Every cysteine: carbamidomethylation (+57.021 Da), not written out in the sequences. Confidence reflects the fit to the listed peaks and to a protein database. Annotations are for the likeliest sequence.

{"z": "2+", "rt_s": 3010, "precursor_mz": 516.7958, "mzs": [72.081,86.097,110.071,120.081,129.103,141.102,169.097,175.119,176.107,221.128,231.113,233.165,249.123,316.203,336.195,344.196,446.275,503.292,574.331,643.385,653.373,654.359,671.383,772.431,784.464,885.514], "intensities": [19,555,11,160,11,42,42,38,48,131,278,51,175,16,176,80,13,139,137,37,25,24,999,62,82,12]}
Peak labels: 175.119: y1, 446.275: y4, 503.292: y5, 574.331: y6, 671.383: y7, 336.195: y7^2, 784.464: y8, 885.514: y9, 249.123: b2, 653.373: y7-18, 654.359: y7-17, 231.113: b2-18, 344.196: b3-18, 221.128: a2, 141.102: internal-PA-28, 169.097: internal-PA, 86.097: Imm-L/I, 120.081: Imm-F
Best candidate: FTIPAGTLGR [confident, 99%]
Modified residues: none | Calculated monoisotopic mass: 1031.5764 Da | Bonds covered: 7 of 9 | Protein match: Nucleoporin NUP188 (SMACR_02230, A0A8S8ZMT2) | Location: 686-695 | Protein's organism: Sordaria macrospora | Measured neutral mass: 1031.577 Da

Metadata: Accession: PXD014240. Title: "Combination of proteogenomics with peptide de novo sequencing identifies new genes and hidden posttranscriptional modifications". The sample derives from Sordaria macrospora. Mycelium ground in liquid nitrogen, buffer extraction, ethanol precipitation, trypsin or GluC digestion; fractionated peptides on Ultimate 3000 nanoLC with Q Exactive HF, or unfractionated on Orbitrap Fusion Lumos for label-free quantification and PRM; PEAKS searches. The sample: strain: R19027 (wild type); genotype: wild type; genome: PRJNA391581; material: mycelium; time: 7 days; medium: BMM liquid medium; method: trypsin digestion, pH 8. Proteolytic enzyme: trypsin.